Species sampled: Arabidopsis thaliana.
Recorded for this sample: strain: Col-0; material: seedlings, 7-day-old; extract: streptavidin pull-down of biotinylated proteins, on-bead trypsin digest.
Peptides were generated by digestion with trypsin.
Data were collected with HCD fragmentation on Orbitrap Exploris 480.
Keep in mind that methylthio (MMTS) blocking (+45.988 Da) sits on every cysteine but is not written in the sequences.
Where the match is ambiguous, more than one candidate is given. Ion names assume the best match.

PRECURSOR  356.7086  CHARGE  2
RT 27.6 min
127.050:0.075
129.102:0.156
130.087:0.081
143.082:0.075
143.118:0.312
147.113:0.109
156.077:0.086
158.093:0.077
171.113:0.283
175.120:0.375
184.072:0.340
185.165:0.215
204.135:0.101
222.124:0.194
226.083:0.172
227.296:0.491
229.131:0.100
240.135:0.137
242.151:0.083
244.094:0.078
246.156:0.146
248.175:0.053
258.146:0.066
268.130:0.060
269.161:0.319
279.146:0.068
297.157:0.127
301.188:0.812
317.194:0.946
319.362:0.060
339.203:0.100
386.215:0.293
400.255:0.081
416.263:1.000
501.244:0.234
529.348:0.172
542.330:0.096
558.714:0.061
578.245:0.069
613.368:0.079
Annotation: y1 +R 175.120; y2 +A 246.156; y3 +A 317.194; y4 +V 416.263; y5 +I 529.348; b2 +GS[Dehydrated] 127.050; b3 +G 184.072; b4 +I 297.157; y1-NH3 158.093; y2-NH3 229.131; b4-H2O 279.146; a3 156.077; a4 269.161; internal-AA 143.082; internal-GI-CO 143.118; internal-GI 171.113; internal-S[Dehydrated]GI-H2O 222.124; internal-S[Dehydrated]GI 240.135; internal-VAA 242.151; internal-S[Dehydrated]GIV 339.203
First choice: GS[Dehydrated]GIVAAR (prob. 0.85) / anything else (prob. 0.15)
Backbone bonds with an ion: 6 of 7; Residues the ladder does not order: G1-S2